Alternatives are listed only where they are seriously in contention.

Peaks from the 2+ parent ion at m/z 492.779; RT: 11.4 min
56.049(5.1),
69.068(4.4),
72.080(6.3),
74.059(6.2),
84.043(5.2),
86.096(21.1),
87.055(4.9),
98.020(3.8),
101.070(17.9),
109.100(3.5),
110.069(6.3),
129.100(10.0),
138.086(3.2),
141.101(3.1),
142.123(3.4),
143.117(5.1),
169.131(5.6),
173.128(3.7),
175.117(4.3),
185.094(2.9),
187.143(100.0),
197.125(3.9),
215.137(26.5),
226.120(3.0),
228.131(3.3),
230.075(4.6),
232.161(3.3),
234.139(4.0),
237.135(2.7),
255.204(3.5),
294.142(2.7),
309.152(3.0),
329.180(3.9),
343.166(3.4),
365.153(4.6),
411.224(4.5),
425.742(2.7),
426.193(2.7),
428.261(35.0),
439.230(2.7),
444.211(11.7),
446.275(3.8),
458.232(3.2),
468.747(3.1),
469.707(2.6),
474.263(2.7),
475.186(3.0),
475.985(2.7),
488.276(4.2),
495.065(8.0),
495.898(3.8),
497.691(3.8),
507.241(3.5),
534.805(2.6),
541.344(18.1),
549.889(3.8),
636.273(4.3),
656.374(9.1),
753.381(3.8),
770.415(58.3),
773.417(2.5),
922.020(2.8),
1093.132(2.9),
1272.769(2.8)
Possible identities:
1. TLNDLPVGR (0.50)
2. TINDLPVGR (0.50)
Mass alone cannot separate the I and L versions.
Peak identities for the first candidate: a2 (187.143) | y7 (770.415) | y4 (428.261) | b2 (215.137) | immonium L/I (86.096) | y5 (541.344) | b4 (444.211) | y6 (656.374) | immonium V (72.080) | a1 (74.059) | immonium N (87.055) | ND internal (230.075) | y1 (175.117) | b2-H2O (197.125) | b3 (329.180) | y7-NH3 (753.381) | b4-H2O (426.193)

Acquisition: Sample origin: Sus scrofa domesticus. Sample conditions: strain: Large White x Landrace crossbred sows; time: day 6 after onset of estrus or insemination; method: Agilent 6550 Q-TOF, reversed-phase C18, positive ESI, auto MS/MS. Protein cleavage by trypsin. MS2 fragmentation method: CID.